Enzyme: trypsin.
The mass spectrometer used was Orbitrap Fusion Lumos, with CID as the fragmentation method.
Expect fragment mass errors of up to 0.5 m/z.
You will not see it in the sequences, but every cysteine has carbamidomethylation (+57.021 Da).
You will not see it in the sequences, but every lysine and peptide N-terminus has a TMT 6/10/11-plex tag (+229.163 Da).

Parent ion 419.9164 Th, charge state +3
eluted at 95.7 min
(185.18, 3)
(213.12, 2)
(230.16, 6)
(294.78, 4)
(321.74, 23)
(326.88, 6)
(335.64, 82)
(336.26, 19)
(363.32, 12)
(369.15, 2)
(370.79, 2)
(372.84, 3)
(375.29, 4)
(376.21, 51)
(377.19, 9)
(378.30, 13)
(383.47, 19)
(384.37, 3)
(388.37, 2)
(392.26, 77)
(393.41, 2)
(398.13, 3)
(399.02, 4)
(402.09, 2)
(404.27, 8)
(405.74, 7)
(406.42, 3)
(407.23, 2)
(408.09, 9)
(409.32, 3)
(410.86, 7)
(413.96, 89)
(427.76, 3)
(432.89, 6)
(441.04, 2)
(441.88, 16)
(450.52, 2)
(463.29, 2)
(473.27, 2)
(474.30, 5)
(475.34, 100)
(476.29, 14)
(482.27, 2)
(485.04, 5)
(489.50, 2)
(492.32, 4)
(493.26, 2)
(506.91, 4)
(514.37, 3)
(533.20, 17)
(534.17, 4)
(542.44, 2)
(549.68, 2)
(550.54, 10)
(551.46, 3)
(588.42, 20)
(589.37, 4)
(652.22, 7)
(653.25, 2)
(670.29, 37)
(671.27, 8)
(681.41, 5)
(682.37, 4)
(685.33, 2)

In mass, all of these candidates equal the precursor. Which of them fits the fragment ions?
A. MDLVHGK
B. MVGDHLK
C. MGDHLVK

Candidate C: MGDHLVK. The counts of b and y ions that match are 6 for A, 4 for B and 10 for C.

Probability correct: 0.90
Fragment ions: 335.64 (b4++); 363.32 (y4++); 376.21 (y1); 377.19 (y1 iso1); 383.47 (b5-H2O++); 392.26 (b5++); 413.96 (prec-H2O+++); 441.88 (b6++); 475.34 (y2); 476.29 (y2 iso1); 533.20 (b3); 534.17 (b3 iso1); 588.42 (y3); 589.37 (y3 iso1); 670.29 (b4); 671.27 (b4 iso1)